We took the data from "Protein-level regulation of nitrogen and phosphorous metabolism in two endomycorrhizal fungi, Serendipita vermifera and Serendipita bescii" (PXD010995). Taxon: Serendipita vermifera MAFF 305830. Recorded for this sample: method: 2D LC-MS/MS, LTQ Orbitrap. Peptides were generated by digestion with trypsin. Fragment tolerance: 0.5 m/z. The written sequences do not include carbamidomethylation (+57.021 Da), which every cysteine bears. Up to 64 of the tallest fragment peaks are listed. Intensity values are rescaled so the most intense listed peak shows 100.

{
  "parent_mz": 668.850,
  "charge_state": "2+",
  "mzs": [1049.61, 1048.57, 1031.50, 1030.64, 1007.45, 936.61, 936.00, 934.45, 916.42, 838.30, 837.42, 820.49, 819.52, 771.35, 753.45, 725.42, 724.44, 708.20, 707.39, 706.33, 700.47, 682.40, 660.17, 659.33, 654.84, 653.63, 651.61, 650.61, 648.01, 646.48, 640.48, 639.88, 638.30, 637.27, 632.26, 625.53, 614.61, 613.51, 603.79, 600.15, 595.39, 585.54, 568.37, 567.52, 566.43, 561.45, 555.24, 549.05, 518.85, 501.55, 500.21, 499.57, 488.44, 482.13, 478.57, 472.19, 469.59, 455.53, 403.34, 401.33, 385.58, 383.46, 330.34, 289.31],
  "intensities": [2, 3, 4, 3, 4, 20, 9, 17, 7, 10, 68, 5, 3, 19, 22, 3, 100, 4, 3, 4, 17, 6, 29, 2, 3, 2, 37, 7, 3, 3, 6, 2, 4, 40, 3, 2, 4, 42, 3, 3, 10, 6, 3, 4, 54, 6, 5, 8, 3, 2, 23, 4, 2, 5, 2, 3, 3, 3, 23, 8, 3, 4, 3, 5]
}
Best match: TDLAVLSAYNNR
Confidence in the match: almost certain
Competing matches: none found
Modifications: none | Calculated mass: 1335.6783 Da | Bonds covered: 8 of 11 | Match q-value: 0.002 | Observed mass: 1335.685 Da
Peak assignments: y2 at 289.31; b3 at 330.34; b4 at 401.33; y3 at 403.34; b5 at 500.21; y4 at 566.43; y4 isotope at 567.52; b6-H2O at 595.39; b6 at 613.51; b6 isotope at 614.61; y5 at 637.27; y5 isotope at 638.30; parent-H2O^2 at 660.17; b7-H2O at 682.40; b7 at 700.47; y6-H2O at 706.33; y6 at 724.44; y6 isotope at 725.42; b8-H2O at 753.45; b8 at 771.35; y7-H2O at 819.52; y7-NH3 at 820.49; y7 at 837.42; y7 isotope at 838.30; b9 at 934.45; y8 at 936.61; b10-H2O at 1030.64; b10-NH3 at 1031.50; b10 at 1048.57; b10 isotope at 1049.61